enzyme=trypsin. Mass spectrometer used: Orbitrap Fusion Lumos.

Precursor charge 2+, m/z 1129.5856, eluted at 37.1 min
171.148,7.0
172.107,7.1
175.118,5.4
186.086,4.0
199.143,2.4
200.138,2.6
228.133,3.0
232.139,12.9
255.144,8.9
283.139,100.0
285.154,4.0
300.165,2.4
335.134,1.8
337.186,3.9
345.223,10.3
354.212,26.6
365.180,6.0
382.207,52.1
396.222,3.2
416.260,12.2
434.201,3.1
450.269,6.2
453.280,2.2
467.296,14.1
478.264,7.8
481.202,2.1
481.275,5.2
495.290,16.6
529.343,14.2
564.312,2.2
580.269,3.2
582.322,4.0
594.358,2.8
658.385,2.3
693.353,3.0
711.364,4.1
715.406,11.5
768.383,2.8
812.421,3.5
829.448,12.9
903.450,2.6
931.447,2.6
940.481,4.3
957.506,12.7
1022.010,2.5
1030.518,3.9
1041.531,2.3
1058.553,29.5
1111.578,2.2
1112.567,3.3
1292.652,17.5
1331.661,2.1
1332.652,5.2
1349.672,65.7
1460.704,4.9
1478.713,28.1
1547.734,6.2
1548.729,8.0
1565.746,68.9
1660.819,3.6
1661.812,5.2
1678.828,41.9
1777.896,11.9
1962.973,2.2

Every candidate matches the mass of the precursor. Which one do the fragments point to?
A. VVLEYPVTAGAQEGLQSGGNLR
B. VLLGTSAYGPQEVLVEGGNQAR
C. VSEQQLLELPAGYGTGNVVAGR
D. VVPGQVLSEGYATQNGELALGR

Candidate D, VVPGQVLSEGYATQNGELALGR.

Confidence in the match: 99%
Ion assignments:
175.118: y1 +R
232.139: y2 +G
345.223: y3 +L
416.260: y4 +A
529.343: y5 +L
658.385: y6 +E
715.406: y7 +G
829.448: y8 +N
957.506: y9 +Q
1058.553: y10 +T
1292.652: y12 +YA
1349.672: y13 +G
1478.713: y14 +E
1565.746: y15 +S
1678.828: y16 +L
1777.896: y17 +V
1962.973: y19 +GQ
1030.518: y20^2 +P
199.143: b2 +VV
481.275: b5 +PGQ
812.421: y8-NH3
940.481: y9-NH3
1041.531: y10-NH3
1331.661: y13-H2O
1332.652: y13-NH3
1460.704: y14-H2O
1547.734: y15-H2O
1548.729: y15-NH3
1660.819: y16-H2O
1661.812: y16-NH3
1022.010: y20-NH3^2
1111.578: b11-H2O
171.148: a2
453.280: a5
186.086: GQ internal
200.138: QV-CO internal
228.133: QV internal
283.139: PGQ internal
285.154: GQV internal
382.207: VPGQ internal
495.290: PGQVL internal
582.322: PGQVLS internal